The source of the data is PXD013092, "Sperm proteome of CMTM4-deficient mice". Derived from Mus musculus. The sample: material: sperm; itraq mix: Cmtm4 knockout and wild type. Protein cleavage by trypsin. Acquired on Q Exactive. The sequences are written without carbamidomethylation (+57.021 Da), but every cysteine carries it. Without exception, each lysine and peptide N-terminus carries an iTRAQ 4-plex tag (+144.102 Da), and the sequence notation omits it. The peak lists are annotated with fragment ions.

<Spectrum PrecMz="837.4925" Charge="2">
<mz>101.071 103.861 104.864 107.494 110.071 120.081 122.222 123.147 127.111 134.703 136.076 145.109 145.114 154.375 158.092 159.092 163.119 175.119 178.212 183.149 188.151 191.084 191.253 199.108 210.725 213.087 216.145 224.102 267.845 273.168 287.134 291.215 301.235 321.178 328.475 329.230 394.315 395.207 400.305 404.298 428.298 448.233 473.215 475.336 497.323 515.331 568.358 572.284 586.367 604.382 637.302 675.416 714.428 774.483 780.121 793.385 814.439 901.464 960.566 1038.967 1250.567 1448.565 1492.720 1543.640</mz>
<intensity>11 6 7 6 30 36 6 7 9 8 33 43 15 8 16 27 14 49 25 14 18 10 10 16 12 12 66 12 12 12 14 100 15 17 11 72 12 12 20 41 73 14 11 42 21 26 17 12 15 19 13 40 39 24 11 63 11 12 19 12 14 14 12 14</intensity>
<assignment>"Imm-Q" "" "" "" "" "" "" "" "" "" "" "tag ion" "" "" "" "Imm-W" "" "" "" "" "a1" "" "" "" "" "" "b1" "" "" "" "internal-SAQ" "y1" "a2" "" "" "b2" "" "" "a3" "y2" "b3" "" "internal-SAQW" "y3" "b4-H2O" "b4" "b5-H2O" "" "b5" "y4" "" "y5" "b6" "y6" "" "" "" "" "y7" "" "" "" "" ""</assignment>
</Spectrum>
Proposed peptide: ALVSAQWVAEALK (very strong)
Molecular formula: C72[13C]6H128N18[15N]2O20
Mass error: -3.1 ppm
Bonds covered: 12 of 12
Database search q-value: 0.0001
Protein: 3-mercaptopyruvate sulfurtransferase (Mpst, Q99J99)
Location: 9-21
Taxon: Mus musculus
Order not fixed by the main ion series: none